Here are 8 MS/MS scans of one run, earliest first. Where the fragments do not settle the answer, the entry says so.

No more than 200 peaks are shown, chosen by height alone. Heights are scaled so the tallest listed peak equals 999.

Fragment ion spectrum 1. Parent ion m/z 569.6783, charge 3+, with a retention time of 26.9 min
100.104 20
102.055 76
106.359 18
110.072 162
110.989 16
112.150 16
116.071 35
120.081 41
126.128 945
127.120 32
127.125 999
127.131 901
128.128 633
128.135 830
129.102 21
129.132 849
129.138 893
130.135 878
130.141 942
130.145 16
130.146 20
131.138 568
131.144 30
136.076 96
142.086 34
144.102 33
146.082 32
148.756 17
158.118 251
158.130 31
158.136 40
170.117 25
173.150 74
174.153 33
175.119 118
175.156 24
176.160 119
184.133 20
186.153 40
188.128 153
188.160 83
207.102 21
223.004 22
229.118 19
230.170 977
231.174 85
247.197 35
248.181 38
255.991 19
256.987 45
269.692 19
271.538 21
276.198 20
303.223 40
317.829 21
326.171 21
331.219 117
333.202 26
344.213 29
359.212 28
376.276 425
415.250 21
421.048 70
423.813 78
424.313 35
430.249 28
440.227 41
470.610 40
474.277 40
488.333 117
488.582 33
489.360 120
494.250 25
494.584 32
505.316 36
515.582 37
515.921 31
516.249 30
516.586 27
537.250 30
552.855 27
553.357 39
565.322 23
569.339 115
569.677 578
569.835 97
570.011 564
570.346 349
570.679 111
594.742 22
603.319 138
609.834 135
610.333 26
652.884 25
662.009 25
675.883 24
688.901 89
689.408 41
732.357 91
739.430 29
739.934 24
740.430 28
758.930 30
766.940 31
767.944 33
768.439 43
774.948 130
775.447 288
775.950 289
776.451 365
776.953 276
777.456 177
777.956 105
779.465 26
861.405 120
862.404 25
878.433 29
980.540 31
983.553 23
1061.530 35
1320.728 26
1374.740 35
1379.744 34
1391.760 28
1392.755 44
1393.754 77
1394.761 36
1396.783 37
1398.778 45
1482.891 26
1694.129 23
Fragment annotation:
102.06 imm E
126.13 reporter
127.12 reporter
127.13 reporter
127.13 reporter
128.13 reporter
128.14 reporter
129.13 reporter
129.14 reporter
130.14 reporter
130.14 reporter
130.15 reporter
130.15 reporter
131.14 reporter
131.14 reporter
230.17 intact tag
231.17 intact tag iso1
303.22 a1
331.22 b1
376.28 y1
423.81 y3^2+
424.31 y3^2+ iso1
474.28 b2
488.33 y4^2+
489.36 y2
552.86 y5^2+
569.68 prec^3+
570.01 prec^3+ iso1
570.35 prec^3+ iso2
570.68 prec^3+ iso3
603.32 b3
609.83 b6^2+
610.33 b6^2+ iso1
688.90 y7^2+
689.41 y7^2+ iso1
732.36 b4
861.41 b5
862.40 b5 iso1
Candidate sequences:
1. (tmt)-TE(me)EEEK(tmt)IK(tmt): 0.85
Modified residues: a TMT 6/10/11-plex tag on the N-terminus, methylation on E2, a TMT 6/10/11-plex tag on K6 and a TMT 6/10/11-plex tag on K8
Residues the ladder does not order: none

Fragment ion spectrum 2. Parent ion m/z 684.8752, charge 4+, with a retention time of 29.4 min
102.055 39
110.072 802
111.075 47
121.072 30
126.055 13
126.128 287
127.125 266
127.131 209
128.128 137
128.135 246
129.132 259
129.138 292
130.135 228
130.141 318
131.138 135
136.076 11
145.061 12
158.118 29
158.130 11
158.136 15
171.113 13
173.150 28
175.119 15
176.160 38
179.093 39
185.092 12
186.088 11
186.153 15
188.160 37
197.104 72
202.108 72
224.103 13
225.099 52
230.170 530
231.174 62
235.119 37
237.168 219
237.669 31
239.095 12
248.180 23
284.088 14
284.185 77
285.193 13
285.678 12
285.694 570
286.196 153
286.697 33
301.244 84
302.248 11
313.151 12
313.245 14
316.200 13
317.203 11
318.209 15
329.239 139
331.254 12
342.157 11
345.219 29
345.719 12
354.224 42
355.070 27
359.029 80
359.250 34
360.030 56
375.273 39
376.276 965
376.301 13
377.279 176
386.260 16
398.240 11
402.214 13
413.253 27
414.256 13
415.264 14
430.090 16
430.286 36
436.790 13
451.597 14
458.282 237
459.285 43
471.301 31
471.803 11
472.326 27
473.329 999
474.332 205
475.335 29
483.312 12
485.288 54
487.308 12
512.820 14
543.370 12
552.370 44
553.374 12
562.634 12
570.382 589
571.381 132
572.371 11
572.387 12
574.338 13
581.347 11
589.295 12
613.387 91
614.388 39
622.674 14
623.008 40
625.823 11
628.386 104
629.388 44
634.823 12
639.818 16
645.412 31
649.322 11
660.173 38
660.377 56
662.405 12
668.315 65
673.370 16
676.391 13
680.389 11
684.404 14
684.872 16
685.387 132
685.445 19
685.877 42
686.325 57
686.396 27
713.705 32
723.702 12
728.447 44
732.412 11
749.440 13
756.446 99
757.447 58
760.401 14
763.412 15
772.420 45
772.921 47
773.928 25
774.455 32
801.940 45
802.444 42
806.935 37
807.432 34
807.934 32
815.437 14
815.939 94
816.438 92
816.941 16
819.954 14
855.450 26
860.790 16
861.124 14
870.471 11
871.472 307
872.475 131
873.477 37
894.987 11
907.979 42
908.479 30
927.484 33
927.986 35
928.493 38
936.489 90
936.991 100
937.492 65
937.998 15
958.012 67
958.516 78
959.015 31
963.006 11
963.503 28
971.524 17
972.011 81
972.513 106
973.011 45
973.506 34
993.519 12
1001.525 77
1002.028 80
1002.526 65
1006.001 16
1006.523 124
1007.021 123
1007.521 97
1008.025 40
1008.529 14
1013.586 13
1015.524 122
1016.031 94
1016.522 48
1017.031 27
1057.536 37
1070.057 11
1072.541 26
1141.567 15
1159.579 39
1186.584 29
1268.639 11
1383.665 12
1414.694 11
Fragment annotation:
102.06 imm E
110.07 imm H
111.08 imm H iso1
126.13 reporter
127.13 reporter
127.13 reporter
128.13 reporter
128.14 reporter
129.13 reporter
129.14 reporter
130.14 reporter
130.14 reporter
131.14 reporter
145.06 int. SG
171.11 int. LG
185.09 int. SP
186.09 int. GQ
197.10 int. SH-CO
225.10 int. SH
230.17 intact tag
231.17 intact tag iso1
235.12 int. HP
237.17 y2^2+
237.67 y2^2+ iso1
285.69 y3^2+
286.20 y3^2+ iso1
286.70 y3^2+ iso2
301.24 a1
302.25 a1 iso1
313.15 int. PSGA
329.24 b1
354.22 y4^2+
359.25 y1-NH3
376.28 y1
377.28 y1 iso1
430.29 a2
458.28 b2
459.29 b2 iso1
473.33 y2
474.33 y2 iso1
475.34 y2 iso2
487.31 int. EK(tmt)
543.37 a3
552.37 y3-H2O
553.37 y3-H2O iso1
570.38 y3
571.38 y3 iso1
572.39 y3 iso2
574.34 int. EK(tmt)S
622.67 y14^3+
628.39 b4
629.39 b4 iso1
673.37 int. GEEK(tmt)
684.87 prec^4+
728.45 a5
756.45 b5
757.45 b5 iso1
760.40 y18^3+
763.41 b10-H2O^2+
772.42 b10^2+
772.92 b10^2+ iso1
806.94 b11-H2O^2+
807.43 b11-H2O^2+ iso1
807.93 b11-H2O^2+ iso2
815.94 b11^2+
816.44 b11^2+ iso1
816.94 b11^2+ iso2
871.47 b6
872.48 b6 iso1
873.48 b6 iso2
907.98 b13^2+
908.48 b13^2+ iso1
927.48 b14-H2O^2+
927.99 b14-H2O^2+ iso1
928.49 b14-H2O^2+ iso2
936.49 b14^2+
936.99 b14^2+ iso1
937.49 b14^2+ iso2
938.00 b14^2+ iso3
963.01 b15-H2O^2+
963.50 b15-NH3^2+
972.01 b15^2+
972.51 b15^2+ iso1
973.01 b15^2+ iso2
973.51 b15^2+ iso3
1006.52 b16-H2O^2+
1007.02 b16-H2O^2+ iso1
1007.52 b16-H2O^2+ iso2
1008.03 b16-H2O^2+ iso3
1015.52 b16^2+
1016.03 b16^2+ iso1
1057.54 b8
1186.58 b9
Candidate sequences:
1. (tmt)-VELGQN(deam)GEEK(tmt)SPSGASHPPK(tmt): 0.99
Modified residues: a TMT 6/10/11-plex tag on the N-terminus, deamidation on N6, a TMT 6/10/11-plex tag on K10 and a TMT 6/10/11-plex tag on K20
Residues the ladder does not order: L3-G4, G7-E8, P12-S13

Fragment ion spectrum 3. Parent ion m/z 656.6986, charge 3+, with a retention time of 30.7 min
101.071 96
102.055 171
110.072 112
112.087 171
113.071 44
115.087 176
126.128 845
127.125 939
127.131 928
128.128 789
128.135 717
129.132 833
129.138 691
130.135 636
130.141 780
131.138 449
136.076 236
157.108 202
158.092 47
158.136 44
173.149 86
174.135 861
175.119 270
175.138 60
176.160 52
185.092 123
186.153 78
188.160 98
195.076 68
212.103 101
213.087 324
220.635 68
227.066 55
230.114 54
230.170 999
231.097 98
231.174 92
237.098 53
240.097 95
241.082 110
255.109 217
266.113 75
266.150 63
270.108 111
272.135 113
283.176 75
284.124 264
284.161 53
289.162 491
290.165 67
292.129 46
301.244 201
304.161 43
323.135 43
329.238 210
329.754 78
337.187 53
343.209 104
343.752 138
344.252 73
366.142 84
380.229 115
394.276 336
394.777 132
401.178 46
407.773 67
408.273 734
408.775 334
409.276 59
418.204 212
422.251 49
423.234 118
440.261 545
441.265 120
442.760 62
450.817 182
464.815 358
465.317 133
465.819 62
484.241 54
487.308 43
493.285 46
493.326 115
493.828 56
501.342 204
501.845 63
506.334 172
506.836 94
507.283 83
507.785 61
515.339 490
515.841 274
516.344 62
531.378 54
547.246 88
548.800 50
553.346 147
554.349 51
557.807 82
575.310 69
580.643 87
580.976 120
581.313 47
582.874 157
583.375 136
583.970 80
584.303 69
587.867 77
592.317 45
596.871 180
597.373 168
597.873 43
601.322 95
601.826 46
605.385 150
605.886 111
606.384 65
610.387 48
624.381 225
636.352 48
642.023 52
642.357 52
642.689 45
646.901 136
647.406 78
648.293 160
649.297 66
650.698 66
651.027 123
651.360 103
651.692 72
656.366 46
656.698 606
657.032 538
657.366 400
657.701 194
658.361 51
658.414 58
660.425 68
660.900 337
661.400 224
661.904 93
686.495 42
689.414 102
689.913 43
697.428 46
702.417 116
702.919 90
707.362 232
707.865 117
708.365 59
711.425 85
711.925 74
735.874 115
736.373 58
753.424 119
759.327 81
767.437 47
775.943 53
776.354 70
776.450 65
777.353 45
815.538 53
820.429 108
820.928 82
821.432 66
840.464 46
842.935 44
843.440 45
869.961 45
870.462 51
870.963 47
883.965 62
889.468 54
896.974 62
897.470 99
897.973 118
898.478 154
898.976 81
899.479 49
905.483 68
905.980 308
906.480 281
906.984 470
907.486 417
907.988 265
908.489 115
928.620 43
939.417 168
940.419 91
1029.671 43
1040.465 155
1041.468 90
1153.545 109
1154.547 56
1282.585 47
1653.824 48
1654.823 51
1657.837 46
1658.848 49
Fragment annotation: -
Candidate sequences: unidentified

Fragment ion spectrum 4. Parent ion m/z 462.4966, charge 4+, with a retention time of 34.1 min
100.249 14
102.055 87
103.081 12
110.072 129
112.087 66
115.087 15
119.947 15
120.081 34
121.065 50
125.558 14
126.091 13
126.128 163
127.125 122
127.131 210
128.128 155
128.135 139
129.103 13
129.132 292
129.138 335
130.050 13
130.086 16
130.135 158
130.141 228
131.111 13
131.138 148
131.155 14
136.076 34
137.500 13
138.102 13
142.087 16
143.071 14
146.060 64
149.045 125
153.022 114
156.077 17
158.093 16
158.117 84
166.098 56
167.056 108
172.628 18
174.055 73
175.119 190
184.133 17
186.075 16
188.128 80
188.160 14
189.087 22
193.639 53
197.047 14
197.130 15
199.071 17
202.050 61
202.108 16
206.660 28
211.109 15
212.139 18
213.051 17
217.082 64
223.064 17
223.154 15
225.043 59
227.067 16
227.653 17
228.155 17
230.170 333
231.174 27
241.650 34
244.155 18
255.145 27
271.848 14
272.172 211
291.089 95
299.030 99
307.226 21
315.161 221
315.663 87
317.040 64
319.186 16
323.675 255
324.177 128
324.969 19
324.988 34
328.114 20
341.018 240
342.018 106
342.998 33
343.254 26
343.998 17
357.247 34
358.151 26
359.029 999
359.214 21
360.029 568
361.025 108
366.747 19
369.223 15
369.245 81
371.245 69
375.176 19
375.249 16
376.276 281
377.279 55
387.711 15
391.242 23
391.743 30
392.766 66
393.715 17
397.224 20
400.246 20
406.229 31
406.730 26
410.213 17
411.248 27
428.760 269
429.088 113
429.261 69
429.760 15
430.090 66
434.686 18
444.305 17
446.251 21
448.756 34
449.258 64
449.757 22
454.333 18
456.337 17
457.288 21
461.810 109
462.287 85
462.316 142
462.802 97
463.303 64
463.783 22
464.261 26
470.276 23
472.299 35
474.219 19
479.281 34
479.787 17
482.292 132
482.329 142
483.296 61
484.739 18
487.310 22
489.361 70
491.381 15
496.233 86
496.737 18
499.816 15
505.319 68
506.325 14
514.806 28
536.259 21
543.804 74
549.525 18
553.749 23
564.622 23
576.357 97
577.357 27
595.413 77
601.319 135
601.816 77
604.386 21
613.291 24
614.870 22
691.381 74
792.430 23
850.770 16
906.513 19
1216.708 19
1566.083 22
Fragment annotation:
102.06 imm E
112.09 imm R-NH3
126.13 reporter
127.13 reporter
127.13 reporter
128.13 reporter
128.14 reporter
129.13 reporter
129.14 reporter
130.14 reporter
130.14 reporter
131.14 reporter
158.09 y1-NH3
175.12 y1
193.64 b1^2+
230.17 intact tag
231.17 intact tag iso1
255.15 y2-NH3
272.17 y2
315.16 y4-NH3^2+
315.66 y4-NH3^2+ iso1
323.68 y4^2+
324.18 y4^2+ iso1
371.25 b4^2+
411.25 y3-NH3
428.76 b5^2+
429.26 b5^2+ iso1
429.76 b5^2+ iso2
470.28 b6-H2O^2+
479.28 b6^2+
479.79 b6^2+ iso1
482.33 b2-NH3
496.23 y7^2+
496.74 y7^2+ iso1
543.80 b7^2+
553.75 y8^2+
595.41 b3-NH3
601.32 b8^2+
601.82 b8^2+ iso1
Candidate sequences:
1. (tmt)-RLIEDTEDW(diox)RPR: 0.90
Modified residues: a TMT 6/10/11-plex tag on the N-terminus and dioxidation on W9
Residues the ladder does not order: L2-E4, W9-R10

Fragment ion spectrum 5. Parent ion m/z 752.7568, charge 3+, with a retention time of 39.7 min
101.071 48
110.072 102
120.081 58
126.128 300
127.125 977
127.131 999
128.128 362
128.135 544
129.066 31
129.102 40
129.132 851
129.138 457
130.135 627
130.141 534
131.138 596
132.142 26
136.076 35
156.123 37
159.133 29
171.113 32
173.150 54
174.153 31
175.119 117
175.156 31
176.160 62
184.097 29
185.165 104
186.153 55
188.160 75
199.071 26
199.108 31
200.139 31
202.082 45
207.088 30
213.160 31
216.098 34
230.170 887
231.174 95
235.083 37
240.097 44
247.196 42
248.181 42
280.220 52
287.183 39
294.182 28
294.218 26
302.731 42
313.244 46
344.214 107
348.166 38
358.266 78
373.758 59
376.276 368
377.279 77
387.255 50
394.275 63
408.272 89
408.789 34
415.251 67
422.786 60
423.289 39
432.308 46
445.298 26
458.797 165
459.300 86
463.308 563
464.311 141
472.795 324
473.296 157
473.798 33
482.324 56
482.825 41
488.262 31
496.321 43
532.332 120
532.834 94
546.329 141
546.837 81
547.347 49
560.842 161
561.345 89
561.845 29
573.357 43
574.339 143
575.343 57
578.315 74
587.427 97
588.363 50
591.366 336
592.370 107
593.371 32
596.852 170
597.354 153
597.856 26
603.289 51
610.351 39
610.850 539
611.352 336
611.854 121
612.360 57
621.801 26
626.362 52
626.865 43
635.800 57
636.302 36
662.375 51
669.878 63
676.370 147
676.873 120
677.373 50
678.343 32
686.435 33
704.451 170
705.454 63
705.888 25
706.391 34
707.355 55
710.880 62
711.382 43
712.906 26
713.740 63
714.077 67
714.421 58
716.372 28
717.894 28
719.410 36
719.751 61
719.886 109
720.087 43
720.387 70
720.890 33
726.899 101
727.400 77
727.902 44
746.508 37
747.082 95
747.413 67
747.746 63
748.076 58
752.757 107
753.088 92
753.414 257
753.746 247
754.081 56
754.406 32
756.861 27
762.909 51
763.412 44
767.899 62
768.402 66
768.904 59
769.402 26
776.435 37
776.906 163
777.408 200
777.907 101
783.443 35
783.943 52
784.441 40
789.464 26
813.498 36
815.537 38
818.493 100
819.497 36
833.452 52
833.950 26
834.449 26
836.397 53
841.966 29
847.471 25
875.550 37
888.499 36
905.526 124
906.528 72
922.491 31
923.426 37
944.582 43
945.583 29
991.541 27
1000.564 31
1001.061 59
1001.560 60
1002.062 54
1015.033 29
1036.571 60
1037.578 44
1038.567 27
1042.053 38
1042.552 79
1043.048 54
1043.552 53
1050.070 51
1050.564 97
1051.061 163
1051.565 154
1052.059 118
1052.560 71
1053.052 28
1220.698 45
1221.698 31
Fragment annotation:
101.07 imm Q
120.08 imm F
126.13 reporter
127.13 reporter
127.13 reporter
128.13 reporter
128.14 reporter
129.13 reporter
129.14 reporter
130.14 reporter
130.14 reporter
131.14 reporter
132.14 reporter iso1
202.08 int. SN
216.10 int. QS
230.17 intact tag
231.17 intact tag iso1
287.18 y3-H2O^2+
294.22 b1^2+
344.21 y4-NH3^2+
358.27 y1-H2O
376.28 y1
377.28 y1 iso1
408.27 b2^2+
445.30 y2-H2O
463.31 y2
464.31 y2 iso1
472.80 b3^2+
473.30 b3^2+ iso1
473.80 b3^2+ iso2
546.33 b4^2+
573.36 y3-H2O
574.34 y3-NH3
575.34 y3-NH3 iso1
587.43 b1
591.37 y3
592.37 y3 iso1
593.37 y3 iso2
610.85 b5^2+
611.35 b5^2+ iso1
611.85 b5^2+ iso2
612.36 b5^2+ iso3
676.37 b6^2+
676.87 b6^2+ iso1
677.37 b6^2+ iso2
686.44 y4-H2O
704.45 y4
705.45 y4 iso1
710.88 b7-H2O^2+
711.38 b7-H2O^2+ iso1
719.89 b7^2+
720.39 b7^2+ iso1
720.89 b7^2+ iso2
747.08 prec-NH3^3+
747.41 prec-NH3^3+ iso1
747.75 prec-NH3^3+ iso2
748.08 prec-NH3^3+ iso3
752.76 prec^3+
753.09 prec^3+ iso1
767.90 b8-H2O^2+
768.40 b8-NH3^2+
768.90 b8-NH3^2+ iso1
769.40 b8-NH3^2+ iso2
776.91 b8^2+
777.41 b8^2+ iso1
777.91 b8^2+ iso2
815.54 b2
818.49 y5
819.50 y5 iso1
833.45 b9^2+
833.95 b9^2+ iso1
834.45 b9^2+ iso2
888.50 y6-NH3
905.53 y6
906.53 y6 iso1
944.58 b3
945.58 b3 iso1
1036.57 y7
1037.58 y7 iso1
1220.70 b5
1221.70 b5 iso1
Candidate sequences:
1. (tmt)-K(tmt)K(succ)EFEMSNLQSK(tmt): 0.90
Modified residues: a TMT 6/10/11-plex tag on the N-terminus, a TMT 6/10/11-plex tag on K1, succinylation on K2 and a TMT 6/10/11-plex tag on K12
Residues the ladder does not order: none

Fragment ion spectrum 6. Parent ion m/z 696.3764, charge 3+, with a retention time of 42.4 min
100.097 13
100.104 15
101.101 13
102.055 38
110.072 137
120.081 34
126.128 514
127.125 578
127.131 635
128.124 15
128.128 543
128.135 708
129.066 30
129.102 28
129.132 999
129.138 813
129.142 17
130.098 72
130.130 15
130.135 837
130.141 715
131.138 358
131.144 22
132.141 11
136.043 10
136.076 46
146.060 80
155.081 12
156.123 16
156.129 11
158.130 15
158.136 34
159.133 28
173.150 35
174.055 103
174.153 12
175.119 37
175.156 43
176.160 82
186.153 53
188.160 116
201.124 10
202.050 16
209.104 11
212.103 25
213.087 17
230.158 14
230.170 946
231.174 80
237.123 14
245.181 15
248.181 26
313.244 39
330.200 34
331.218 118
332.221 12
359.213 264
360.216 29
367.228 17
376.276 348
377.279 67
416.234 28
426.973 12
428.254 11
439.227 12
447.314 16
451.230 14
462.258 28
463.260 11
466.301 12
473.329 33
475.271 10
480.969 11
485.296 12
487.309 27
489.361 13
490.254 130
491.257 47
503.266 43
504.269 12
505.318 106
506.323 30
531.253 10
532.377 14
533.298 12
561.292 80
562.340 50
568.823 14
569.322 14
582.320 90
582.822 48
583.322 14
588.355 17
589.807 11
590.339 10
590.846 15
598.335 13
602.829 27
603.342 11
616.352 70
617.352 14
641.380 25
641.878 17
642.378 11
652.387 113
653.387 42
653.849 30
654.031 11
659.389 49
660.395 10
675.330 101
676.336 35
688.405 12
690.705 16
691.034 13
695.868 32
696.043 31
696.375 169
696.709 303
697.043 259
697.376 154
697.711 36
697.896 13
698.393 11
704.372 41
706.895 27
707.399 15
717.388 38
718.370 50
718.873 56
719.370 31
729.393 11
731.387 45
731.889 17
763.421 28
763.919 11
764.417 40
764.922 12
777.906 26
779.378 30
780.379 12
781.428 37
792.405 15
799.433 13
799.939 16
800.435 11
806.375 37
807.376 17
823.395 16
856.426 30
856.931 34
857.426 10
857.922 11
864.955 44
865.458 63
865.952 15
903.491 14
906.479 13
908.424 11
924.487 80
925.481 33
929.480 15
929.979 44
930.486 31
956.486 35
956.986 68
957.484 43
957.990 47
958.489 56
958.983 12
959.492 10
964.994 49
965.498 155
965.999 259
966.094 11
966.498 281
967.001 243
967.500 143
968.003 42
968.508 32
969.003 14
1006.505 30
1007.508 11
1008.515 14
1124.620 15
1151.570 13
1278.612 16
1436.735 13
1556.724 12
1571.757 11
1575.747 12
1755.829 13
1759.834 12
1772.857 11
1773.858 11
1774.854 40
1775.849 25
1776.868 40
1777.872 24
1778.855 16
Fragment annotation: -
Candidate sequences: no reliable match

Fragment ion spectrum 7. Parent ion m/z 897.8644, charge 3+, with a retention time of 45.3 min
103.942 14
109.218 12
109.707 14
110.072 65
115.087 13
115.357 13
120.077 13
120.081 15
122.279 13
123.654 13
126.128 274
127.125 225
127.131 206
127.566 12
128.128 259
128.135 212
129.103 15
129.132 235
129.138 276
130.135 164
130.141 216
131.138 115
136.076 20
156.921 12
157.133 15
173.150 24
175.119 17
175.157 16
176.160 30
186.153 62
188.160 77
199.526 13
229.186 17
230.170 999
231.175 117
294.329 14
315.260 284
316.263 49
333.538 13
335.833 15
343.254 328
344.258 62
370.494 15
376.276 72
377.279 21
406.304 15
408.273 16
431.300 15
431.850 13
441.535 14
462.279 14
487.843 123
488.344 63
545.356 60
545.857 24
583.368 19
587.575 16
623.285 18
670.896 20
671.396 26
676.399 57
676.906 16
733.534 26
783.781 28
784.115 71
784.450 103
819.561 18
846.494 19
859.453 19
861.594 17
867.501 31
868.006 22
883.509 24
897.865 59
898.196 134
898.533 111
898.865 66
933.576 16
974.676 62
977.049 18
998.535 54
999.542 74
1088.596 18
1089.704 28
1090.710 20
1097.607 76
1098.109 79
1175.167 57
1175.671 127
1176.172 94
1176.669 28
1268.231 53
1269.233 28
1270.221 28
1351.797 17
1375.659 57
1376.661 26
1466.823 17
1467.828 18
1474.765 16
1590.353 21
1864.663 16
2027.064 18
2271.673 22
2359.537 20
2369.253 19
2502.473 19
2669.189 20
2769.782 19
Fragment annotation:
120.08 imm F
126.13 reporter
127.13 reporter
127.13 reporter
128.13 reporter
128.14 reporter
129.13 reporter
129.14 reporter
130.14 reporter
130.14 reporter
131.14 reporter
230.17 intact tag
231.18 intact tag iso1
315.26 a1
316.26 a1 iso1
343.25 b1
344.26 b1 iso1
376.28 y1
377.28 y1 iso1
431.30 y3^2+
487.84 y4^2+
488.34 y4^2+ iso1
545.36 y5^2+
545.86 y5^2+ iso1
583.37 b3
670.90 b8^2+
671.40 b8^2+ iso1
676.40 y7^2+
676.91 y7^2+ iso1
733.53 y2
783.78 y14^3+
784.12 y14^3+ iso1
784.45 y14^3+ iso2
859.45 b11^2+
861.59 y3
883.51 int. PE(me)GEK(tmt)V
897.87 prec^3+
898.20 prec^3+ iso1
898.53 prec^3+ iso2
898.87 prec^3+ iso3
974.68 y4
1089.70 y5
1090.71 y5 iso1
1175.17 y14^2+
1175.67 y14^2+ iso1
1176.17 y14^2+ iso2
1176.67 y14^2+ iso3
1351.80 y7
1466.82 y8
1467.83 y8 iso1
Candidate sequences:
1. (tmt)-IPE(me)GEK(tmt)VDFDDIQK(tmt)K(tmt): 0.85
Modified residues: a TMT 6/10/11-plex tag on the N-terminus, methylation on E3, a TMT 6/10/11-plex tag on K6, a TMT 6/10/11-plex tag on K14 and a TMT 6/10/11-plex tag on K15
Residues the ladder does not order: P2-E3, G4-V7, F9-D10

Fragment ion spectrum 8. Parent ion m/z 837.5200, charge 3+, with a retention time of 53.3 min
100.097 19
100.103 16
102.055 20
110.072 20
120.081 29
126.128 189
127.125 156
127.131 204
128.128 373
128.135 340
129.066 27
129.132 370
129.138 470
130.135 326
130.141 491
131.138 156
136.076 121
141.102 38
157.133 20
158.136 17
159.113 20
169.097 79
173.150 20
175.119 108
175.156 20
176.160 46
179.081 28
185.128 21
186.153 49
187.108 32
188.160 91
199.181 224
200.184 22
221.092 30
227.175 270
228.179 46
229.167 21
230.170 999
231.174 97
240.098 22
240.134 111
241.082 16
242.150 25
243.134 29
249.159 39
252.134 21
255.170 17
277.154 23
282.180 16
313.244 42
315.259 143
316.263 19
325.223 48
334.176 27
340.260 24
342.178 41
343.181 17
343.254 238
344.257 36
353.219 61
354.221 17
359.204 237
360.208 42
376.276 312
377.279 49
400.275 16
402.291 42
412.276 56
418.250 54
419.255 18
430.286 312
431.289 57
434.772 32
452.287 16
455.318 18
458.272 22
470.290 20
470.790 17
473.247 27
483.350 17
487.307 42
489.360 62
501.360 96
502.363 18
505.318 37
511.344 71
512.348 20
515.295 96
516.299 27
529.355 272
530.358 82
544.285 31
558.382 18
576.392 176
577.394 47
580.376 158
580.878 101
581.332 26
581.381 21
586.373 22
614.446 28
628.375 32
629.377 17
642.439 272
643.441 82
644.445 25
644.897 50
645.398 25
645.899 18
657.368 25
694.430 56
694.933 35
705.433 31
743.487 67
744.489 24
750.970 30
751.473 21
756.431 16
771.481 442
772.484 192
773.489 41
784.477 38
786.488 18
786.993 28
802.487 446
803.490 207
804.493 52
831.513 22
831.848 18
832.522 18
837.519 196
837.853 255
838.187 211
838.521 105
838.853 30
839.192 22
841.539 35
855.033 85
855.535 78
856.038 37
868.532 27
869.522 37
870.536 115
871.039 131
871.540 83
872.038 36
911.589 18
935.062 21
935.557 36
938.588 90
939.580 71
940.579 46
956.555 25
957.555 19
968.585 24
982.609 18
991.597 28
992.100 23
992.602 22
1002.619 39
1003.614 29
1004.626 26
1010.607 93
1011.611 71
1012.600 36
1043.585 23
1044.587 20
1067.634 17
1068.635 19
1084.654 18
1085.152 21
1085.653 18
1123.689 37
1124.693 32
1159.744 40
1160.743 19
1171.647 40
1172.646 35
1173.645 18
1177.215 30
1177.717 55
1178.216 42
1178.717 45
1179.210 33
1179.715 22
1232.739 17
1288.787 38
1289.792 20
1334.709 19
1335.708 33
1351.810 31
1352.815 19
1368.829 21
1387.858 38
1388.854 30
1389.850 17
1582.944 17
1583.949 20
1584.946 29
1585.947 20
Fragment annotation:
102.06 imm E
126.13 reporter
127.13 reporter
127.13 reporter
128.13 reporter
128.14 reporter
129.13 reporter
129.14 reporter
130.14 reporter
130.14 reporter
131.14 reporter
141.10 int. PA-CO
157.13 int. AI-CO
159.11 int. SV-CO
169.10 int. PA
185.13 int. AI
187.11 int. SV
230.17 intact tag
231.17 intact tag iso1
240.13 int. PAA
243.13 int. LE
315.26 a1
316.26 a1 iso1
343.25 b1
344.26 b1 iso1
353.22 y4^2+
376.28 y1
377.28 y1 iso1
402.29 a2
412.28 b2-H2O
430.29 b2
431.29 b2 iso1
452.29 int. PAAIV
455.32 int. K(tmt)P
487.31 int. EK(tmt)
489.36 y2
501.36 a3
502.36 a3 iso1
511.34 b3-H2O
512.35 b3-H2O iso1
529.36 b3
530.36 b3 iso1
558.38 y3-H2O
576.39 y3
577.39 y3 iso1
580.38 y6^2+
580.88 y6^2+ iso1
581.33 int. PAAIVE
581.38 y6^2+ iso2
586.37 int. VEK(tmt)
614.45 a4
642.44 b4
643.44 b4 iso1
644.45 b4 iso2
644.90 y7^2+
645.40 y7^2+ iso1
645.90 y7^2+ iso2
694.43 y8^2+
694.93 y8^2+ iso1
705.43 y4
743.49 a5
744.49 a5 iso1
750.97 y9^2+
751.47 y9^2+ iso1
771.48 b5
772.48 b5 iso1
773.49 b5 iso2
784.48 y5-H2O
786.49 y10^2+
786.99 y10^2+ iso1
802.49 y5
803.49 y5 iso1
804.49 y5 iso2
831.51 prec-H2O^3+
831.85 prec-H2O^3+ iso1
837.52 prec^3+
837.85 prec^3+ iso1
838.19 prec^3+ iso2
838.52 prec^3+ iso3
855.03 b12^2+
855.54 b12^2+ iso1
856.04 b12^2+ iso2
868.53 b6
870.54 y12^2+
871.04 y12^2+ iso1
871.54 y12^2+ iso2
872.04 y12^2+ iso3
935.06 y13^2+
935.56 y13^2+ iso1
982.61 a8
991.60 y14^2+
992.10 y14^2+ iso1
992.60 y14^2+ iso2
1010.61 b8
1011.61 b8 iso1
1084.65 y16^2+
1085.15 y16^2+ iso1
1085.65 y16^2+ iso2
1123.69 b9
1124.69 b9 iso1
1159.74 y6
1160.74 y6 iso1
1288.79 y7
1289.79 y7 iso1
1351.81 b11
1352.82 b11 iso1
1387.86 y8
1388.85 y8 iso1
1389.85 y8 iso2
Candidate sequences:
1. (tmt)-LSVLEPAAIVEK(tmt)PESIK(tmt): 0.99
Modified residues: a TMT 6/10/11-plex tag on the N-terminus, a TMT 6/10/11-plex tag on K12 and a TMT 6/10/11-plex tag on K17
Residues the ladder does not order: none

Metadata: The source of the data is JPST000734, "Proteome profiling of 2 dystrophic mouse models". Sample from Mus musculus. Muscle cryosections lysed in SDS, filter-aided digestion with trypsin, TMT10plex labelling, IPG-IEF pH 3.7-4.9 peptide fractionation; nanoLC C18 with DMSO/formic acid gradient, Q Exactive data-dependent top-5 HCD. Recorded for this sample: strain: C57BL/6 background; material: tibialis anterior muscle; health: mixed: healthy and Duchenne muscular dystrophy models; multiplexed genotypes: wild type, mdx, mdx52 (3 mice each); fraction: IEF fraction 72. The proteins underwent trypsin digestion. Fragmentation by HCD; spectra measured on Q Exactive.